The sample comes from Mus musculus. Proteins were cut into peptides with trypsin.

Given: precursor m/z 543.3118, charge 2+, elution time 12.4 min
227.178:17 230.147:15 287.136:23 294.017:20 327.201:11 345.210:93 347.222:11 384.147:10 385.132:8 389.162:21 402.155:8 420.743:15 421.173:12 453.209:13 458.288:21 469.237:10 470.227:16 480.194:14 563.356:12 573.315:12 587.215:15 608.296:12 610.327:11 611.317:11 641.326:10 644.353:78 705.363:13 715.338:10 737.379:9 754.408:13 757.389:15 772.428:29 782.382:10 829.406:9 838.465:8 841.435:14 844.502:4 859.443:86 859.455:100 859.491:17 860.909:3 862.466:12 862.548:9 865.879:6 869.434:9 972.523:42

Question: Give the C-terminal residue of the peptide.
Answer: Lysine [K].

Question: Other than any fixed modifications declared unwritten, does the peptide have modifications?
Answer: No reportable modification.

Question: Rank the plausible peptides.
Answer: LLSQADIPTK
Probability correct: 99%
Alternatives: -

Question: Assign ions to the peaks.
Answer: b2 227.178; y2-18 230.147; int. SQA 287.136; y3-18 327.201; y3 345.210; y4 458.288; y5 573.315; b6-18 610.327; y6 644.353; y7-18 754.408; y7 772.428; b8 838.465; y8-18 841.435; y8 859.455; y9 972.523